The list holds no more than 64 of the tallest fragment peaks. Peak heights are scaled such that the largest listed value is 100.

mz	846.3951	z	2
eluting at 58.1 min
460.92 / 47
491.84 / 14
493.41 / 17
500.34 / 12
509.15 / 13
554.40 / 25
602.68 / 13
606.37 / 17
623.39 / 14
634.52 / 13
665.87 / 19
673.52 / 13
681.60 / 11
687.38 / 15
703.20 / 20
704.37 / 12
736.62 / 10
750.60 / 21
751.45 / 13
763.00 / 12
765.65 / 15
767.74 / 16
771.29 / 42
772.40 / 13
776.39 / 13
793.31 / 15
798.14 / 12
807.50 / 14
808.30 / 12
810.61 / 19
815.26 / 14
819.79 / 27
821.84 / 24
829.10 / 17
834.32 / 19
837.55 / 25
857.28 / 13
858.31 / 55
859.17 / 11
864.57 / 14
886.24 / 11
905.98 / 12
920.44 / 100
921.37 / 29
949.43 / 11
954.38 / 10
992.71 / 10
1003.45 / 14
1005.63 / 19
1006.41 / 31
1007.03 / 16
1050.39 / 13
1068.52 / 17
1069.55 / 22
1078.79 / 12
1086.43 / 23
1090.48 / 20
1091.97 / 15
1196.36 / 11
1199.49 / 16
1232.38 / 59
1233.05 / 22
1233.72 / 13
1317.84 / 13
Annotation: 858.31 is y7 | 771.29 is y6 | 837.55 is prec-18^2+ | 1086.43 is y9 | 703.20 is b6-18 | 834.32 is b7 | 606.37 is b5 | 1068.52 is b9 | 1199.49 is y10 | 509.15 is y4 | 772.40 is y6 iso1 | 1050.39 is b9-18 | 859.17 is y7 iso1 | 954.38 is y8-17
Proposed sequence: SLEYLDLSFN(deam)QM(ox)SK 0.70; SLEYLDLSFNQ(deam)M(ox)SK 0.20
The doubt is over which residue is modified.
Species: Mus musculus | Observed mass: 1690.776 Da

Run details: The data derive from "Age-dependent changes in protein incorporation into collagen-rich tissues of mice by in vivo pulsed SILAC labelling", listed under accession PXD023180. Organism(s): Mus musculus. Recorded for this sample: treatment: pulsed SILAC heavy lysine diet. The digestion used trypsin. The data were collected using CID fragmentation. Fragments were measured at unit resolution, so match them within 0.5 m/z.